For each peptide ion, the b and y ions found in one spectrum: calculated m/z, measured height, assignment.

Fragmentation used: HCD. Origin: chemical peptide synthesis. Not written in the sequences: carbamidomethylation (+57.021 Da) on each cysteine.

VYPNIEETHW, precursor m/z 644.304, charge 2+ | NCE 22
m/z=1188.532, I=4 (y9)
m/z=1025.469, I=338 (y8)
m/z=928.416, I=21 (y7)
m/z=814.373, I=22 (y6)
m/z=701.289, I=31 (y5)
m/z=594.770, I=65 (y9^2)
m/z=587.319, I=8 (b5)
m/z=572.246, I=9 (y4)
m/z=513.238, I=999 (y8^2)
m/z=443.204, I=9 (y3)
m/z=360.192, I=2 (b3)
m/z=342.156, I=5 (y2)
m/z=263.139, I=111 (b2)
m/z=205.097, I=17 (y1)

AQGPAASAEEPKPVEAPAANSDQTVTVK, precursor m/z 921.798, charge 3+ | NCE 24
m/z=1626.833, I=32 (y16)
m/z=1533.754, I=117 (b16)
m/z=1462.717, I=28 (b15)
m/z=1430.712, I=39 (y14)
m/z=1301.670, I=84 (y13)
m/z=1282.646, I=999 (y26^2)
m/z=1254.135, I=308 (y25^2)
m/z=1230.632, I=554 (y12)
m/z=1205.608, I=86 (y24^2)
m/z=1170.090, I=283 (y23^2)
m/z=1137.553, I=41 (b12)
m/z=1134.571, I=939 (y22^2)
m/z=1133.580, I=64 (y11)
m/z=1091.055, I=257 (y21^2)
m/z=1062.543, I=137 (y10)
m/z=1055.537, I=245 (y20^2)
m/z=991.505, I=269 (y9)
m/z=991.015, I=78 (y19^2)
m/z=943.966, I=24 (b20^2)
m/z=926.494, I=359 (y18^2)
m/z=912.406, I=127 (b10)
m/z=886.944, I=68 (b19^2)
m/z=877.968, I=21 (y17^2)
m/z=877.463, I=106 (y8)
m/z=851.426, I=54 (b18^2)
m/z=815.907, I=55 (b17^2)
m/z=813.920, I=143 (y16^2)
m/z=790.430, I=63 (y7)
m/z=783.363, I=31 (b9)
m/z=767.381, I=120 (b16^2)
m/z=731.862, I=29 (b15^2)
m/z=675.404, I=54 (y6)
m/z=667.341, I=24 (b14^2)
m/z=654.321, I=55 (b8)
m/z=651.338, I=147 (y13^2)
m/z=615.820, I=654 (y12^2)
m/z=583.283, I=46 (b7)
m/z=547.345, I=24 (y5)
m/z=496.256, I=191 (y9^2)
m/z=496.251, I=191 (b6)
m/z=446.297, I=23 (y4)
m/z=425.214, I=63 (b5)
m/z=354.177, I=30 (b4)
m/z=347.229, I=102 (y3)
m/z=257.124, I=127 (b3)
m/z=246.181, I=27 (y2)
m/z=200.103, I=294 (b2)
m/z=147.113, I=23 (y1)

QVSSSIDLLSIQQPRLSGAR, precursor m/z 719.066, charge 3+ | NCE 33
m/z=1014.066, I=61 (y19^2)
m/z=964.532, I=999 (y18^2)
m/z=955.521, I=62 (b18^2)
m/z=921.016, I=242 (y17^2)
m/z=877.500, I=286 (y16^2)
m/z=833.984, I=317 (y15^2)
m/z=777.442, I=759 (y14^2)
m/z=756.448, I=26 (y7)
m/z=719.928, I=572 (y13^2)
m/z=663.386, I=340 (y12^2)
m/z=606.844, I=433 (y11^2)
m/z=563.328, I=76 (y10^2)
m/z=506.786, I=72 (y9^2)
m/z=503.294, I=13 (y5)
m/z=442.757, I=25 (y8^2)
m/z=378.727, I=25 (y7^2)
m/z=315.166, I=43 (b3)
m/z=228.134, I=177 (b2)
m/z=175.119, I=155 (y1)

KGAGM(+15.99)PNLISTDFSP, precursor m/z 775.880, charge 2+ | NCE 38
m/z=1201.588, I=97 (b12)
m/z=985.514, I=39 (b10)
m/z=898.482, I=184 (b9)
m/z=785.397, I=483 (b8)
m/z=672.313, I=192 (b7)
m/z=493.260, I=57 (b10^2)
m/z=461.218, I=151 (b5)
m/z=393.202, I=252 (b8^2)
m/z=336.660, I=220 (b7^2)
m/z=203.103, I=493 (y2)
m/z=116.071, I=999 (y1)

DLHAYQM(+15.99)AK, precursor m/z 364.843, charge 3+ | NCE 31
m/z=728.336, I=9 (b6)
m/z=727.344, I=27 (y6)
m/z=656.307, I=17 (y5)
m/z=600.278, I=55 (b5)
m/z=493.244, I=17 (y4)
m/z=489.247, I=9 (y8^2)
m/z=437.214, I=145 (b4)
m/z=432.705, I=48 (y7^2)
m/z=366.177, I=220 (b3)
m/z=365.185, I=999 (y3)
m/z=218.150, I=129 (y2)
m/z=147.113, I=237 (y1)

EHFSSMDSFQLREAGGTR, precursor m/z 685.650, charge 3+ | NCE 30
m/z=894.920, I=999 (y16^2)
m/z=821.386, I=723 (y15^2)
m/z=777.870, I=235 (y14^2)
m/z=734.354, I=111 (y13^2)
m/z=668.834, I=91 (y12^2)
m/z=611.320, I=367 (y11^2)
m/z=590.289, I=34 (y6)
m/z=567.804, I=19 (y10^2)
m/z=494.270, I=15 (y9^2)
m/z=461.247, I=34 (y5)
m/z=414.177, I=141 (b3)
m/z=267.109, I=412 (b2)
m/z=175.119, I=49 (y1)

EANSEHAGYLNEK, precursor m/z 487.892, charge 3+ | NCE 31
m/z=931.463, I=128 (y8)
m/z=794.404, I=501 (y7)
m/z=723.367, I=461 (y6)
m/z=666.813, I=205 (y12^2)
m/z=666.346, I=166 (y5)
m/z=631.294, I=787 (y11^2)
m/z=574.273, I=999 (y10^2)
m/z=530.757, I=194 (y9^2)
m/z=503.282, I=490 (y4)
m/z=466.235, I=784 (y8^2)
m/z=390.198, I=459 (y3)
m/z=276.155, I=169 (y2)
m/z=252.145, I=91 (y4^2)
m/z=201.087, I=152 (b2)
m/z=147.113, I=447 (y1)

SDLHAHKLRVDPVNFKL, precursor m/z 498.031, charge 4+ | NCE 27
m/z=865.460, I=50 (b15^2)
m/z=791.926, I=217 (b14^2)
m/z=768.954, I=24 (y13^2)
m/z=734.905, I=89 (b13^2)
m/z=733.436, I=25 (y12^2)
m/z=717.429, I=274 (y6)
m/z=685.370, I=186 (b12^2)
m/z=664.906, I=42 (y11^2)
m/z=661.305, I=17 (b6)
m/z=636.844, I=150 (b11^2)
m/z=634.695, I=156 (y16^3)
m/z=620.008, I=25 (b16^3)
m/z=600.859, I=54 (y10^2)
m/z=596.353, I=247 (y15^3)
m/z=579.331, I=16 (b10^2)
m/z=577.309, I=26 (b15^3)
m/z=558.658, I=137 (y14^3)
m/z=544.317, I=37 (y9^2)
m/z=528.286, I=112 (b14^3)
m/z=524.246, I=22 (b5)
m/z=521.308, I=211 (y4)
m/z=512.972, I=45 (y13^3)
m/z=490.272, I=48 (b13^3)
m/z=466.266, I=13 (y8^2)
m/z=457.249, I=171 (b12^3)
m/z=453.209, I=26 (b4)
m/z=424.898, I=999 (b11^3)
m/z=407.265, I=40 (y3)
m/z=395.204, I=34 (b7^2)
m/z=359.218, I=14 (y6^2)
m/z=331.156, I=28 (b6^2)
m/z=260.197, I=131 (y2)
m/z=203.066, I=114 (b2)
m/z=132.102, I=185 (y1)

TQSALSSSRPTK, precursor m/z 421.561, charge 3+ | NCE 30
m/z=875.495, I=220 (y8)
m/z=762.410, I=999 (y7)
m/z=675.378, I=404 (y6)
m/z=588.346, I=151 (y5)
m/z=581.315, I=55 (y11^2)
m/z=517.285, I=650 (y10^2)
m/z=473.769, I=202 (y9^2)
m/z=438.251, I=397 (y8^2)
m/z=381.709, I=291 (y7^2)
m/z=345.213, I=41 (y3)
m/z=317.146, I=39 (b3)
m/z=230.114, I=394 (b2)
m/z=147.113, I=145 (y1)

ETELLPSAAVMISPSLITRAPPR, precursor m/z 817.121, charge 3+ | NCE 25
m/z=1142.576, I=8 (b11)
m/z=1110.133, I=20 (y21^2)
m/z=1045.611, I=43 (y20^2)
m/z=989.069, I=129 (y19^2)
m/z=932.527, I=999 (y18^2)
m/z=884.001, I=19 (y17^2)
m/z=840.485, I=12 (y16^2)
m/z=804.966, I=33 (y15^2)
m/z=769.448, I=29 (y14^2)
m/z=719.914, I=17 (y13^2)
m/z=654.393, I=12 (y12^2)
m/z=597.851, I=10 (y11^2)
m/z=586.308, I=77 (b5)
m/z=473.224, I=82 (b4)
m/z=360.140, I=43 (b3)
m/z=231.098, I=9 (b2)
m/z=175.119, I=6 (y1)

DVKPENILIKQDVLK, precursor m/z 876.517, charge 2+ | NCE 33
m/z=1409.836, I=999 (y12)
m/z=1393.769, I=77 (b12)
m/z=1183.741, I=132 (y10)
m/z=1150.683, I=93 (b10)
m/z=956.614, I=283 (y8)
m/z=843.530, I=127 (y7)
m/z=819.003, I=146 (y14^2)
m/z=796.420, I=87 (b7)
m/z=769.469, I=322 (y13^2)
m/z=730.446, I=319 (y6)
m/z=705.422, I=700 (y12^2)
m/z=602.351, I=77 (y5)
m/z=474.292, I=90 (y4)
m/z=260.197, I=205 (y2)
m/z=147.113, I=116 (y1)

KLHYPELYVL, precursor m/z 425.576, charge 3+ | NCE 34
m/z=1044.551, I=117 (b8)
m/z=881.488, I=274 (b7)
m/z=768.404, I=119 (b6)
m/z=639.361, I=7 (b5)
m/z=572.313, I=7 (b9^2)
m/z=542.309, I=153 (b4)
m/z=522.779, I=161 (b8^2)
m/z=441.248, I=485 (b7^2)
m/z=384.706, I=168 (b6^2)
m/z=379.245, I=60 (b3)
m/z=320.184, I=16 (b5^2)
m/z=271.658, I=4 (b4^2)
m/z=242.186, I=22 (b2)
m/z=231.170, I=60 (y2)
m/z=132.102, I=999 (y1)